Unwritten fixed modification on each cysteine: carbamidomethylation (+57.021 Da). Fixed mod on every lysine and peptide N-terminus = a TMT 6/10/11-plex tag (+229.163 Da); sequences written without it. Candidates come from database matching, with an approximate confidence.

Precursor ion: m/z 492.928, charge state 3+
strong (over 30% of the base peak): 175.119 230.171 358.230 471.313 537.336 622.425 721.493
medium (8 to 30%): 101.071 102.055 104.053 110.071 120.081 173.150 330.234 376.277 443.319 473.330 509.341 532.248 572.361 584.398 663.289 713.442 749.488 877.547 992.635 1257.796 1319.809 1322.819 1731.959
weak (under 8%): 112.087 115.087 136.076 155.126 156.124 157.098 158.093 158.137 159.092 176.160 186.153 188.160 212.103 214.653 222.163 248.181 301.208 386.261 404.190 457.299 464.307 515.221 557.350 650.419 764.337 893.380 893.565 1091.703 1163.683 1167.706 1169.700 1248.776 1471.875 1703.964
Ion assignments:
mz,ion
175.119,y1
404.190,y3
532.248,y4
663.289,y5
764.337,y6
893.380,y7
358.230,b1
471.313,b2
584.398,b3
713.442,b4
158.093,y1-NH3
515.221,y4-NH3
330.234,a1
443.319,a2
101.071,imm(Q)
102.055,imm(E)
104.053,imm(M)
112.087,imm(R-NH3)
230.171,tag ion
Proposed peptide: QILETMQNDR 0.99
Modifications: only the fixed ones
Chemical formula: C58[13C]4H106N17[15N]O21S
Intensity explained: 45%
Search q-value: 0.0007
Species: Homo sapiens
Measured neutral mass: 1475.762 Da
Order not fixed by the main ion series: N8-D9

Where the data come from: Organism: Homo sapiens. Sample details: strain: iPSC line with NKX2-1 GFP and SFTPC tdTomato reporters; material: iPSC-derived alveolar epithelial type 2 cells; genotype: doxycycline-inducible KRAS G12D in AAVS1; extract: whole proteome; tmt mix: doxycycline vs vehicle. Digestion enzyme: trypsin. Mass spectrometer used: Q Exactive HF-X. Charge deconvolution was applied to those fragments whose charge was readable.